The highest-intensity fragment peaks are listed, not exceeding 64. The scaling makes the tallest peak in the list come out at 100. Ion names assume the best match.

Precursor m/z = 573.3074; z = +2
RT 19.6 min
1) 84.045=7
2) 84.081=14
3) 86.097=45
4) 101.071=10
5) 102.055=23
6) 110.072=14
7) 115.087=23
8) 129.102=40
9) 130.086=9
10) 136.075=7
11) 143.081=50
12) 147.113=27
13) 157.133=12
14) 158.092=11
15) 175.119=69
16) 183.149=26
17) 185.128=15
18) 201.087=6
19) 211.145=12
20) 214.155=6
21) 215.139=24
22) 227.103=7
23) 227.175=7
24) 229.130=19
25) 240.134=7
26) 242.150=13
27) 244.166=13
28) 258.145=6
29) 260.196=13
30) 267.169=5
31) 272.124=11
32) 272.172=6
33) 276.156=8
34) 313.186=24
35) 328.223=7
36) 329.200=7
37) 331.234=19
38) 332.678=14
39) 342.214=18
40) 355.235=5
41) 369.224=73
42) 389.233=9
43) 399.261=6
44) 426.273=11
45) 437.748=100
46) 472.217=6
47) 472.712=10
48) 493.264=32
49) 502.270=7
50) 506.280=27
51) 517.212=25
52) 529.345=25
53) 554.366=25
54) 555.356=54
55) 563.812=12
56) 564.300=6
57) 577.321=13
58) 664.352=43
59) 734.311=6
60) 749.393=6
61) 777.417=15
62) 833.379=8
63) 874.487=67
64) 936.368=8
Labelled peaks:
175.119: y1
272.172: y2
369.224: y3
506.280: y4
577.321: y5
664.352: y6
332.678: y6^2
874.487: y8
437.748: y8^2
502.270: y9^2
143.081: b2
272.124: b3
158.092: y1-17
493.264: y9-18^2
115.087: a2
564.300: prec-18^2
183.149: int(PI-28)
201.087: int(AE)
211.145: int(PI)
227.103: int(EP)
84.045: Imm-E-18
86.097: Imm-L/I
102.055: Imm-E
110.072: Imm-H
Candidate peptides:
1. AAEPISAHPPR [0.99]
Modified residues: none; Precursor error: +1.2 ppm; Matched intensity: 55%; Cleavages seen: 8 of 10; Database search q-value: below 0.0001; Protein's organism: Nasonia vitripennis

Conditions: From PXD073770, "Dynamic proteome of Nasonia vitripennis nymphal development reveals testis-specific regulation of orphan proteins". Organism(s): Nasonia vitripennis. Cleavage enzyme: trypsin. The spectra were recorded on Q Exactive HF.